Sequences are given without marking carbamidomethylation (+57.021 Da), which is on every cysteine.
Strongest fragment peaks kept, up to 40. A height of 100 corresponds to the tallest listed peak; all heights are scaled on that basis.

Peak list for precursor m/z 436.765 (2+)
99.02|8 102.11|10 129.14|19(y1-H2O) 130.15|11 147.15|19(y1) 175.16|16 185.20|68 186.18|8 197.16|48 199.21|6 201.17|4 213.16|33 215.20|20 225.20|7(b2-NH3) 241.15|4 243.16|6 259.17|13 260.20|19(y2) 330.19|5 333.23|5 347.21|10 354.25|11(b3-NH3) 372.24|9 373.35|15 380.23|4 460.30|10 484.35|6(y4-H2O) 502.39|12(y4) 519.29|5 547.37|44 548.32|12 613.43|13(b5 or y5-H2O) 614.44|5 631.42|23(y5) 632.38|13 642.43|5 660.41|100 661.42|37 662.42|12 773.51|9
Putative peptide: QIEKNLK
Assignment confidence: fairly confident
Theoretical neutral mass: 871.5127 Da
Precursor neutral mass: 871.515 Da
Order not shown by the fragments: Q1-I2, K4-N5

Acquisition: Taxonomy: Nitrosopumilus maritimus SCM1. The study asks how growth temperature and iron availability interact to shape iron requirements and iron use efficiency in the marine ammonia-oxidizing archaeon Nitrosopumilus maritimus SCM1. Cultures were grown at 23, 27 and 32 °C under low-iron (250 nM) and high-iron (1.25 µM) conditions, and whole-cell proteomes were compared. Conditions of this sample: strain: SCM1; material: whole cells; medium: trace metal clean medium with 1 mM ammonia. The protease here was trypsin. The mass spectrometer used for acquisition was Orbitrap Fusion. Fragment tolerance: 0.5 m/z.